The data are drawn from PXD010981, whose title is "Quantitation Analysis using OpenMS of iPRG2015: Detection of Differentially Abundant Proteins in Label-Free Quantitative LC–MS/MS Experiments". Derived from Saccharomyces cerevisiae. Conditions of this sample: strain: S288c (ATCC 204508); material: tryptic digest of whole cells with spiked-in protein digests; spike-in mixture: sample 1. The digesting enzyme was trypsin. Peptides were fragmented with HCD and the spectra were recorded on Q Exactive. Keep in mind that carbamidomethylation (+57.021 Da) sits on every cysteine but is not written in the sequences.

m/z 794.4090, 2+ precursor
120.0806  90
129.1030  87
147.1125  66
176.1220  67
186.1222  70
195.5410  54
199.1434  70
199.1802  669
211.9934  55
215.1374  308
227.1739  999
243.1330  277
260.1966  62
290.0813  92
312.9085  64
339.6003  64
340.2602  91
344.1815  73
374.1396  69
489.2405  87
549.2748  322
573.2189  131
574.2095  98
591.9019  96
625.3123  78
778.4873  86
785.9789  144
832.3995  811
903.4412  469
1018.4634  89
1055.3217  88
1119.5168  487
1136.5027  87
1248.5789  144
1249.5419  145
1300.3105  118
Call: LLLETDAPWCEIK
How sure: 99%
Other candidates: none found
Molecular formula: C72H114N16O22S; Monoisotopic mass: 1586.8014 Da; Backbone bonds with an ion: 9 of 12; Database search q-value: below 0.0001; Protein's organism: Saccharomyces cerevisiae; Observed mass: 1586.803 Da; Residues the ladder does not order: P8-W9, C10-E11
Assignments:
m/z 227.17: b2
m/z 832.40: y6
m/z 199.18: a2
m/z 1119.52: y9
m/z 903.44: y7
m/z 549.27: y4
m/z 215.14: internal LE-CO
m/z 243.13: internal LE
m/z 1248.58: y10
m/z 290.08: internal CE
m/z 340.26: b3
m/z 1018.46: y8
m/z 129.10: y1-H2O
m/z 344.18: internal LET
m/z 147.11: y1
m/z 260.20: y2